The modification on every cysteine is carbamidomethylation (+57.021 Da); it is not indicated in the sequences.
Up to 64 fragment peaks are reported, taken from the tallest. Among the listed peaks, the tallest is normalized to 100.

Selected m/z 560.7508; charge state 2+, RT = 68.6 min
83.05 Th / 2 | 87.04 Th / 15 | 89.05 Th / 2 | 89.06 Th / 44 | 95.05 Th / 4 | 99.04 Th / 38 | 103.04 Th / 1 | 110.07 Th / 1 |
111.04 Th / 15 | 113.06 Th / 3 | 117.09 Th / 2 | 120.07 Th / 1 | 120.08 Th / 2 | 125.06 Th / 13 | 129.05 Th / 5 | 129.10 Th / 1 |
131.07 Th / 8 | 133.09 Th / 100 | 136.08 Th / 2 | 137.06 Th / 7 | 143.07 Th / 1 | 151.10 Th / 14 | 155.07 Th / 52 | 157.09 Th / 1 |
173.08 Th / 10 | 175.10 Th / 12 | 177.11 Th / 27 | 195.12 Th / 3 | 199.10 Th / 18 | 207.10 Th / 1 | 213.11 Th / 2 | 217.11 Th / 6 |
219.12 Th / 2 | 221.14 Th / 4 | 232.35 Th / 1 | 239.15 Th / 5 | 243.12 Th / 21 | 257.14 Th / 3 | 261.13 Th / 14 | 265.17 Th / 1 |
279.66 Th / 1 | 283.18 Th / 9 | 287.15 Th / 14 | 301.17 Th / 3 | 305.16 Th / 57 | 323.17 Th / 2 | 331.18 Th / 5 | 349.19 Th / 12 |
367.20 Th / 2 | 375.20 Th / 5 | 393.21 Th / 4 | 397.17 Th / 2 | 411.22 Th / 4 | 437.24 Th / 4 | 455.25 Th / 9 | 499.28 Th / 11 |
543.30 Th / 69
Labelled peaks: 120.07 y_1 +T, 207.10 y_2 +S, 397.17 b_3 +QMH, 110.07 Imm-H
First choice: QMHIWMSST
Conf.: 90%
Molecular formula: C48H73N13O14S2; Cleavages seen: 3 of 8; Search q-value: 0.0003; From protein: Serine/threonine-protein kinase Nek6 (NEK6, Q9HC98)

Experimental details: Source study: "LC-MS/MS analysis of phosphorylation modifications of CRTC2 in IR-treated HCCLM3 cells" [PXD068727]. The specimen is from Homo sapiens. Recorded for this sample: strain: HCCLM3; material: cells; treatment: ionizing irradiation; extract: CRTC2 pull-down, tryptic digest. Peptides were produced with trypsin as the protease. The mass spectrometer used was Orbitrap Eclipse, with HCD as the fragmentation method.